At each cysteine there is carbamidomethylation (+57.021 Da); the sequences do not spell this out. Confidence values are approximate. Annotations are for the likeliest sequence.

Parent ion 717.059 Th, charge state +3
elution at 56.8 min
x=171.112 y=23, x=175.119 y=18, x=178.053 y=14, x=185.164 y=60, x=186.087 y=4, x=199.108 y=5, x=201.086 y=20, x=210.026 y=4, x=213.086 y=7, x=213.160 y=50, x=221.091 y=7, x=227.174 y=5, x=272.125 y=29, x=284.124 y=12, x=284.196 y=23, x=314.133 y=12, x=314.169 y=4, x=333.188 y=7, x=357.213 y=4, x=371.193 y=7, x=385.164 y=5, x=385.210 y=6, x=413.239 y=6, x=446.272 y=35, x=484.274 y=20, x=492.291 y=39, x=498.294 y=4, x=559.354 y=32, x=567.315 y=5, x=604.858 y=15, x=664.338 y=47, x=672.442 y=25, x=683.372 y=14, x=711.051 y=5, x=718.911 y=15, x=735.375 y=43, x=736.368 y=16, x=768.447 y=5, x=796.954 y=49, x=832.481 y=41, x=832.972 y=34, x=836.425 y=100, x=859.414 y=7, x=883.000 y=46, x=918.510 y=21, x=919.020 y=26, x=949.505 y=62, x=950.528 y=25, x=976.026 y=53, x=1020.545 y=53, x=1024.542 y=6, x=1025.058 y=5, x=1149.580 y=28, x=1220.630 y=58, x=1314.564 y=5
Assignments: 171.112 -> a2; 175.119 -> y1; 199.108 -> b2; 284.124 -> internal-PDA; 314.133 -> b3; 314.169 -> internal-EAI; 385.164 -> b4; 604.858 -> y11++; 683.372 -> y20+++; 711.051 -> parent-H2O+++; 718.911 -> y13++; 768.447 -> y14++; 796.954 -> y15++; 832.481 -> y16++; 883.000 -> y17++; 918.510 -> y18++; 919.020 -> y18++ isotope; 976.026 -> y19++; 1024.542 -> y20++
Possible sequences:
#1 TPDATAGVLDRPIPGISEAIR (confident, 98%)
Mods: none
Elemental formula: C93H157N27O31
Theoretical neutral mass: 2148.1539 Da
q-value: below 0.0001
Protein's organism: Amycolatopsis mediterranei
Neutral mass: 2148.155 Da
Likely co-fragmented peptide: YGGTEVKYNGEDYLILSAR, 3+, precursor 716.69. Ions: 221.091 -> b2; 333.188 -> y3; 446.272 -> y4; 559.354 -> y5; 672.442 -> y6; 950.528 -> y8

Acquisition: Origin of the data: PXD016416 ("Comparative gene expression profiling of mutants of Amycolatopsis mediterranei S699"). Taxon: Amycolatopsis mediterranei S699. Experimental condition: material: cells. Proteins were proteolysed with trypsin. Acquired on Q Exactive.